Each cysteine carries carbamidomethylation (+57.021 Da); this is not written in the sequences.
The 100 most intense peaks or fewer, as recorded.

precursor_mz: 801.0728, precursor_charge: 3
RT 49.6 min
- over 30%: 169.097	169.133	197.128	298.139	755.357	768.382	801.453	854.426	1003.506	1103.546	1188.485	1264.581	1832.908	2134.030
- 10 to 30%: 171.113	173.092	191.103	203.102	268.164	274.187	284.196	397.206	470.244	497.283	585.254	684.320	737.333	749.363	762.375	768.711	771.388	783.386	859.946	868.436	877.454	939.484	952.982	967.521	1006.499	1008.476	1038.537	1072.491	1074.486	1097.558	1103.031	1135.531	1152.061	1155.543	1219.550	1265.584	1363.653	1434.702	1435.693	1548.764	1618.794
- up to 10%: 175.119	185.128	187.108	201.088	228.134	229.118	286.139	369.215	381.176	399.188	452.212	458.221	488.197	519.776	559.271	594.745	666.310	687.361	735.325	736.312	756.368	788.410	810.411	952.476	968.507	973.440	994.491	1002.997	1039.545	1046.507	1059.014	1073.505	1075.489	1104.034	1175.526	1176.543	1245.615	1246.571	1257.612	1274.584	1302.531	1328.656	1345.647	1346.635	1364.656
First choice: VPAETADVALAVEEEKKEEATTA, probability 99%
Modifications: none
Formula: C102H169N25O41
Precursor error: +2.4 ppm
Share of listed intensity explained: 49%
Cleavages seen: 16 of 22
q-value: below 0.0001
Protein match: SEC7 domain-containing protein (SMACR_03809, A0A8S9A345)
Species: Sordaria macrospora
Marked peaks: 169.097 is internal PA, 169.133 is a2, 171.113 is internal VA, 173.092 is y2-18, 185.128 is internal AL, 191.103 is y2, 197.128 is b2, 201.088 is internal AE, 203.102 is internal TT, 229.118 is internal VE, 268.164 is b3, 284.196 is internal VAL, 286.139 is internal ADV, 298.139 is internal PAE, 397.206 is b4, 399.188 is internal PAET, 458.221 is internal KEEA, 559.271 is y10-18(2+), 666.310 is b7-18, 684.320 is b7, 749.363 is y7, 783.386 is b8, 854.426 is b9, 877.454 is y8, 952.476 is y18(2+), 967.521 is b10, 994.491 is y19-17(2+), 1002.997 is y19(2+), 1006.499 is y9, 1038.537 is b11, 1039.545 is b11 iso1, 1046.507 is b20-18(2+), 1059.014 is y20-17(2+), 1103.031 is y21(2+), 1135.531 is y10, 1246.571 is y11-18, 1264.581 is y11, 1265.584 is y11 iso1, 1345.647 is y12-18, 1346.635 is y12-17, 1363.653 is y12, 1364.656 is y12 iso1, 1434.702 is y13, 1618.794 is y15, 1832.908 is y17, 2134.030 is y20

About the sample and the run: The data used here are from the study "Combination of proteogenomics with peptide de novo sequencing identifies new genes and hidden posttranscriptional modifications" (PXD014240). The sample was obtained from Sordaria macrospora. Experimental condition: strain: R19027 (wild type); genotype: wild type; genome: PRJNA391581; material: mycelium; time: 7 days; medium: BMM liquid medium; method: trypsin digestion, pH 8. Cleavage enzyme: trypsin.